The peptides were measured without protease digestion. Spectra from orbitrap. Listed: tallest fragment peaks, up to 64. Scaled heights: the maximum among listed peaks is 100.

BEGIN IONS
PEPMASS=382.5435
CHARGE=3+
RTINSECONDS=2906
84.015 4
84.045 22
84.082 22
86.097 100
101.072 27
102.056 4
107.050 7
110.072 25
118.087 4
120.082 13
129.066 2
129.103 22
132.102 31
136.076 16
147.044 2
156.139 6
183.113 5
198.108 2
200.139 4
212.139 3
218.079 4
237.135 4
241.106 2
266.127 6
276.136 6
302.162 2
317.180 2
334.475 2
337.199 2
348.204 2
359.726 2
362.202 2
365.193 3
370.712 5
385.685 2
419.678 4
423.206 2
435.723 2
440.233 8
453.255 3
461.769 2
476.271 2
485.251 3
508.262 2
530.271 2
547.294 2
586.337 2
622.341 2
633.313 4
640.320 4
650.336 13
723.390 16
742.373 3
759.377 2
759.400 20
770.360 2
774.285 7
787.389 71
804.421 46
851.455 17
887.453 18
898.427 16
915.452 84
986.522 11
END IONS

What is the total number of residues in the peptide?
Residues: 9.

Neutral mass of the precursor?
That works out to 1144.609 Da: (m/z − 1.00728) × 3.

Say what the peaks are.
132.102 y1 +L, 276.136 b2 +KM[+15.9949], 423.206 b3 +F, 650.336 b5 +QV, 787.389 b6 +H, 915.452 b7 +Q, 212.139 b2-CH4SO, 586.337 b5-CH4SO, 633.313 b5-NH3, 723.390 b6-CH4SO, 770.360 b6-NH3, 385.685 b6-NH3^2, 851.455 b7-CH4SO, 898.427 b7-NH3, 622.341 a5, 759.400 a6, 887.453 a7, 237.135 internal VH, 266.127 internal HQ, 365.193 internal QVH, 84.045 imm(Q-NH3), 84.082 imm(K-NH3), 86.097 imm(L/I), 101.072 imm(Q), 110.072 imm(H), 120.082 imm(F)

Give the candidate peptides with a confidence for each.
KM[+15.9949]FQVHQVL (99%)

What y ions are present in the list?
y1.

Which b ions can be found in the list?
b2, b3, b5, b6 and b7.

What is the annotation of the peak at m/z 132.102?
The m/z 132.102 peak is y1, meaning the last residue (L), charge 1+.

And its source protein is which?
Ubiquitin-associated domain-containing protein 2 (UBAC2, Q8NBM4), residues 196 to 204.